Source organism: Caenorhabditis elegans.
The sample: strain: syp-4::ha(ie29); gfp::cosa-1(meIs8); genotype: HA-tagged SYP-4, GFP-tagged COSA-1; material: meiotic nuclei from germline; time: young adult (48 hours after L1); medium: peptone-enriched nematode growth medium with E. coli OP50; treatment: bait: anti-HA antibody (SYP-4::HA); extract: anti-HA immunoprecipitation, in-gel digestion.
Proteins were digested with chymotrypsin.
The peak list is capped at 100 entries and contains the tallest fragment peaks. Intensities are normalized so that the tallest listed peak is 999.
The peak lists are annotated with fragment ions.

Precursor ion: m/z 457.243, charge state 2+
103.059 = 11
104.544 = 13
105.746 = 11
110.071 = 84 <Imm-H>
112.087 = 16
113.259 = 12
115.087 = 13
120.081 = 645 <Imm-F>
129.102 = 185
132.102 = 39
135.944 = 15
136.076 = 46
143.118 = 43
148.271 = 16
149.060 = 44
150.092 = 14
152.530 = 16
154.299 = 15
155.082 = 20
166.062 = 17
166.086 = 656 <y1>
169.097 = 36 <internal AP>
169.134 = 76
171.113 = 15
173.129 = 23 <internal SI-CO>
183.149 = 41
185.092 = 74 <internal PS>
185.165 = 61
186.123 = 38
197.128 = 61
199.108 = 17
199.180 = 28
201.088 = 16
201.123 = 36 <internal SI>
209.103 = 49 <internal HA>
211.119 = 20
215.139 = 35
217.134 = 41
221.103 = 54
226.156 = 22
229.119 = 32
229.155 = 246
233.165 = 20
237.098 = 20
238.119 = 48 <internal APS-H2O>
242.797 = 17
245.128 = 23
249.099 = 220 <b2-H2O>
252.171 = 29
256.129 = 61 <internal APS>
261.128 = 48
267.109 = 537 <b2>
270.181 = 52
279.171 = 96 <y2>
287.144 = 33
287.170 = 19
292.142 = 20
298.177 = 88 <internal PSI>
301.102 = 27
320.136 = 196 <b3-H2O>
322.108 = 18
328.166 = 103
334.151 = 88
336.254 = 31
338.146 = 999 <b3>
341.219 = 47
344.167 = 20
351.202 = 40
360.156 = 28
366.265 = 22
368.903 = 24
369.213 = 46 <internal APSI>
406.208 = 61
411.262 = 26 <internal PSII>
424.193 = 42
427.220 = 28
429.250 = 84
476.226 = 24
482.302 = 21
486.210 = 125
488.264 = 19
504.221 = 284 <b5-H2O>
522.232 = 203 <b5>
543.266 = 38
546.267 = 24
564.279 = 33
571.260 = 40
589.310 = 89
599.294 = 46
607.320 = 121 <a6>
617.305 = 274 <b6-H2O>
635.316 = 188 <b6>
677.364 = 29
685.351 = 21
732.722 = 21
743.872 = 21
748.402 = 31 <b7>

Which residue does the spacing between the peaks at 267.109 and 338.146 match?
Difference 71.037, in line with alanine (A) (residue mass 71.037).

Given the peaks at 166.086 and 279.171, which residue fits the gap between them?
Delta = 113.085; match: leucine or isoleucine (L/I) (residue mass 113.084).

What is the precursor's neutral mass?
Mass (neutral) 912.471 Da, computed as (m/z − 1.00728) × 2.

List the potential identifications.
EHAPSIIF
Certainty: 99%

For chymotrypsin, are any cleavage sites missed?
No missed sites.

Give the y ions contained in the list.
y1 and y2.